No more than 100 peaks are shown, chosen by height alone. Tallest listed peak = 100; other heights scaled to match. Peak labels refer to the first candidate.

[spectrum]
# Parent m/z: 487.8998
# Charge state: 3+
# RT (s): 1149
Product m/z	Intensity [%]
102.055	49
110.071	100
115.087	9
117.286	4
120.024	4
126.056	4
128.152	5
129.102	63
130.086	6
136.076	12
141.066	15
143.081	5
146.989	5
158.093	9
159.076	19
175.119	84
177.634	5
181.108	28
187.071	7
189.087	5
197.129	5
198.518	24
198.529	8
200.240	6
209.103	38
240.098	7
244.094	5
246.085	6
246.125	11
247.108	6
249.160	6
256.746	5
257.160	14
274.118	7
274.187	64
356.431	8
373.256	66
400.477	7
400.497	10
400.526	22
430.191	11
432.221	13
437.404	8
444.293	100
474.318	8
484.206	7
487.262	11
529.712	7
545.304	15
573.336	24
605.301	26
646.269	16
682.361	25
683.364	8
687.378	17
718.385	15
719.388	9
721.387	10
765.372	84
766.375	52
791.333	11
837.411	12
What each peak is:
y1	175.12
y2	274.19
y3	373.26
y4	444.29
y5	573.34
y6	687.38
b2	187.07
b4	430.19
b6	646.27
y1-17	158.09
y2-17	257.16
a2	159.08
Imm-E	102.06
Likeliest peptide: GEKDSEENEAVVR
Est. probability: 99%
Not ruled out: none
Modified residues: none
Calculated mass: 1460.6743 Da
Precursor error: +2.2 ppm
Cleavages seen: 9 of 12
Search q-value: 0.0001
From protein: Serine/threonine kinase (A0A3Q0KQ72)
Organism: Schistosoma mansoni
Precursor neutral mass: 1460.678 Da
Order not fixed by the main ion series: G1-E2, K3-D4, S5-E6

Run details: The material is from Schistosoma mansoni. The sample: material: esophageal fragment; time: adult, 45 days after mouse infection. Digested with trypsin.